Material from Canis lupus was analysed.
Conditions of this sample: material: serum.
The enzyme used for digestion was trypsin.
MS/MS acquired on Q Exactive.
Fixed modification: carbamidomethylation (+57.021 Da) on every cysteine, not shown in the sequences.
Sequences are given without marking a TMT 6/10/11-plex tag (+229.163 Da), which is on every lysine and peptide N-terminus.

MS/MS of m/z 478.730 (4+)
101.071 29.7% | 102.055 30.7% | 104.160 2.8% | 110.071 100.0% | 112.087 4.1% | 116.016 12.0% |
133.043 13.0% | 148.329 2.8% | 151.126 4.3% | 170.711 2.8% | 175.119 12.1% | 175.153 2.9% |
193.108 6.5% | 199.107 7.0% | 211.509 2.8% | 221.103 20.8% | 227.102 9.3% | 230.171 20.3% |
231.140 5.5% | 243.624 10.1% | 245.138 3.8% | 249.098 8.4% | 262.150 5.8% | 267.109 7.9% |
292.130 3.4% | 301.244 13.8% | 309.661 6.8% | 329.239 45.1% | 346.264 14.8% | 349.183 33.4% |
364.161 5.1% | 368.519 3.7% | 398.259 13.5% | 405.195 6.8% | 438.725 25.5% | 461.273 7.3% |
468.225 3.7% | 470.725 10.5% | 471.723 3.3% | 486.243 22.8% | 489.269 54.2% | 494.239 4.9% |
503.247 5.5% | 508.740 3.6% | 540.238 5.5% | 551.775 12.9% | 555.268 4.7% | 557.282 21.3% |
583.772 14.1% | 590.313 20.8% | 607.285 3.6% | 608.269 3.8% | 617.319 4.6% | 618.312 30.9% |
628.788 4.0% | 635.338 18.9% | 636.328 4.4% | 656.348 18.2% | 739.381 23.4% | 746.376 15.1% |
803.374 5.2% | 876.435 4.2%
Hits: {"VCEQPEHM[Oxidation]VAHSSR": "almost certain, 99%"}
Mods: oxidation on M8
Formula: C75[13C]4H127N24[15N]O26S2
Calculated mass: 1910.8930 Da
Explained intensity: 77%
Cleavages seen: 12 of 13
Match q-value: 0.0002
Fragment ions: 175.119 y1, 262.150 y2, 349.183 y3, 486.243 y4, 243.624 y4++, 557.282 y5, 656.348 y6, 470.725 y8++, 583.772 y10++, 329.239 b1, 489.269 b2, 618.312 b3, 746.376 b4, 555.268 b7++, 628.788 b8++, 739.381 y7-CH4SO, 438.725 y8-CH4SO++, 551.775 y10-CH4SO++, 301.244 a1, 461.273 a2, 590.313 a3, 199.107 int PE-CO, 227.102 int PE, 249.098 int EH-H2O, 267.109 int EH, 364.161 int PEH, 101.071 immonium Q, 102.055 immonium E, 110.071 immonium H, 112.087 immonium R-NH3, 133.043 immonium C(cam), 230.171 cleaved tag